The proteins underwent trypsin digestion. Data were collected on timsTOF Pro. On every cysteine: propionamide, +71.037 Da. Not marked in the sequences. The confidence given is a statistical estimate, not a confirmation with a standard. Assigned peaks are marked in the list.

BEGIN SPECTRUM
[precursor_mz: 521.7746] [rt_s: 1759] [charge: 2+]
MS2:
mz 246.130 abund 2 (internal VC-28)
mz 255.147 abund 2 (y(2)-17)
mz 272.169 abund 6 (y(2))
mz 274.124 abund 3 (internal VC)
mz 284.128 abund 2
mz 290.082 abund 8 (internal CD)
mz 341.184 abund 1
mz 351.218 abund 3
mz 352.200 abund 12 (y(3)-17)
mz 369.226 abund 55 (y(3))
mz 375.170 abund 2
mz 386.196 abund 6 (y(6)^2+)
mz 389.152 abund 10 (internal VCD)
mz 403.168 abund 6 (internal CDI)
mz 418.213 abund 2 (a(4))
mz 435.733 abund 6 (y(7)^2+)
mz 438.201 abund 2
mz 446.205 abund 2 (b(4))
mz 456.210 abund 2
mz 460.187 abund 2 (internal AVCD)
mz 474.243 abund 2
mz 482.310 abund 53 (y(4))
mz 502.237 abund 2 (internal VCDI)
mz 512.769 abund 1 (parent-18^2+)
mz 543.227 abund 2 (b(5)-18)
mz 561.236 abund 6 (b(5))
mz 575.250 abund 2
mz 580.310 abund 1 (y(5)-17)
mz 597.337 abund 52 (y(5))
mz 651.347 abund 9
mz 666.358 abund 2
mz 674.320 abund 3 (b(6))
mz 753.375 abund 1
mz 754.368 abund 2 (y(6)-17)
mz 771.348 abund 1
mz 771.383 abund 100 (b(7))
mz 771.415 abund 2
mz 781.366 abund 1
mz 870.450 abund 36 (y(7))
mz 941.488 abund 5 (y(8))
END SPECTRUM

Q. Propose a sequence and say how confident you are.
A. TAVCDIPPR (very strong)